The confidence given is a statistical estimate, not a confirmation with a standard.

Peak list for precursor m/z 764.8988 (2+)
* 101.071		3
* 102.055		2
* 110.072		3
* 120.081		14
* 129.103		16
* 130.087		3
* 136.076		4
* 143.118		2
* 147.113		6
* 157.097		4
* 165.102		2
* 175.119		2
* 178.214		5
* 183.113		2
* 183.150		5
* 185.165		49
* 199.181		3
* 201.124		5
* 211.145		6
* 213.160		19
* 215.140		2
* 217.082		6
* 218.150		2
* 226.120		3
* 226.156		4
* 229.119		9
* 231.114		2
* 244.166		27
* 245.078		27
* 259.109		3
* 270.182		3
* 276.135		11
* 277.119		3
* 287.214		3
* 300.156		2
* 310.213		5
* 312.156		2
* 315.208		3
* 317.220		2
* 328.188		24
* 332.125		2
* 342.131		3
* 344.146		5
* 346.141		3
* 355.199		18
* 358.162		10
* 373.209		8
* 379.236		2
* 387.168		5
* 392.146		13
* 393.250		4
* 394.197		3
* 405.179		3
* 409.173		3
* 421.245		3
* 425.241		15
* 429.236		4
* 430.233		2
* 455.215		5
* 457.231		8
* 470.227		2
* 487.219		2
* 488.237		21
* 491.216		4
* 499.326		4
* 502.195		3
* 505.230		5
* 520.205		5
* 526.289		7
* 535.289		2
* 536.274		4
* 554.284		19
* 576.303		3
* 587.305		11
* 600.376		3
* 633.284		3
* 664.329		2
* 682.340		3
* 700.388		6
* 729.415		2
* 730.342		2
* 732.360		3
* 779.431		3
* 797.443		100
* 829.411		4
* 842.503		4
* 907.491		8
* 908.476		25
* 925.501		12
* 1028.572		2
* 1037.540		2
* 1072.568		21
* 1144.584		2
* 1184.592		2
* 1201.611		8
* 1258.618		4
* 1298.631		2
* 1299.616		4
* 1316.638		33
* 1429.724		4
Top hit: no confident match

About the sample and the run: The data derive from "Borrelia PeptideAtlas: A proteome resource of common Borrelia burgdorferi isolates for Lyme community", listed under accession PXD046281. The biological source of the sample is Borreliella burgdorferi. Sample details: run type: fraction series; strain: B31-5A4; extract: total proteome, high pH reversed-phase fractionation; fraction: fraction 10.